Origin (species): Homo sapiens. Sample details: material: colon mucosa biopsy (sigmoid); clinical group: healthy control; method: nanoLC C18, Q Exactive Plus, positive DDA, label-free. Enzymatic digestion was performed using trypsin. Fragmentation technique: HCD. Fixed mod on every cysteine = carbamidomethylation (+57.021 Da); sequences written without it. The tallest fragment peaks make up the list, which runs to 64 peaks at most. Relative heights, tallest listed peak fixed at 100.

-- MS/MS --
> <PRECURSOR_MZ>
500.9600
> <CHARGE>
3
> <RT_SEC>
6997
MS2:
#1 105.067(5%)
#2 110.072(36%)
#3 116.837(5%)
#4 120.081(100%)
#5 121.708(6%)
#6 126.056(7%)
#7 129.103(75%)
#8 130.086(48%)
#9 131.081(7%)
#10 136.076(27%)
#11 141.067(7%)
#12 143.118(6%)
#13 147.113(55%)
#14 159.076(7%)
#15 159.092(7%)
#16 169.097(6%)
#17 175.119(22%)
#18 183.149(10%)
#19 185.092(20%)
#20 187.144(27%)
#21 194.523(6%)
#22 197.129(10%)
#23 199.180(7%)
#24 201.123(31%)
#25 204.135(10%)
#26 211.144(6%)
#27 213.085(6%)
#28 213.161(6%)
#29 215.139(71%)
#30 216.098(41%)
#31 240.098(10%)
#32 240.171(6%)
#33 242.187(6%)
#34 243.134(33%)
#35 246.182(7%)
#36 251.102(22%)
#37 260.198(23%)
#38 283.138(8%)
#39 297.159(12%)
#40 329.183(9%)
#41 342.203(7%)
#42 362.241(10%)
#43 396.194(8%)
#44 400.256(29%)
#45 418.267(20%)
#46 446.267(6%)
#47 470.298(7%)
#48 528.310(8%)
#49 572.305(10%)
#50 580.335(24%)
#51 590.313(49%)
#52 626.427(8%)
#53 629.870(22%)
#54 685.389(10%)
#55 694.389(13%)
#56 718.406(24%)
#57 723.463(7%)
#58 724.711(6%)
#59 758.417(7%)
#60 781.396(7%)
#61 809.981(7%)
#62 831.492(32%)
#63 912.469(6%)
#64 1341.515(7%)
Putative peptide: IEVSQLLKGDASLK (99%)
Formula: C66H117N17O22; Theoretical neutral mass: 1499.8559 Da; Error: +1.5 ppm; Share of listed intensity explained: 58%; Bond coverage: 9 of 13; Protein: Leukocyte surface antigen CD47 (CD47, Q08722); Residues: 86-99; Taxon: Homo sapiens; Measured neutral mass: 1499.858 Da
Ion assignments: [(129.103, "y1-H2O"), (215.139, "a2"), (147.113, "y1"), (590.313, "y6"), (130.086, "y1-NH3"), (216.098, "int(SQ)"), (243.134, "b2"), (831.492, "y8"), (201.123, "y4-NH3++"), (400.256, "y4-H2O"), (718.406, "y7"), (580.335, "y11++"), (260.198, "y2"), (629.870, "y12++"), (418.267, "y4"), (694.389, "y13++"), (685.389, "y13-H2O++"), (572.305, "y6-H2O"), (329.183, "int(SQL)"), (528.310, "y10-NH3++"), (159.076, "int(AS)"), (131.081, "int(AS-CO)"), (342.203, "b3"), (141.067, "int(AS-H2O)"), (242.187, "y2-H2O")]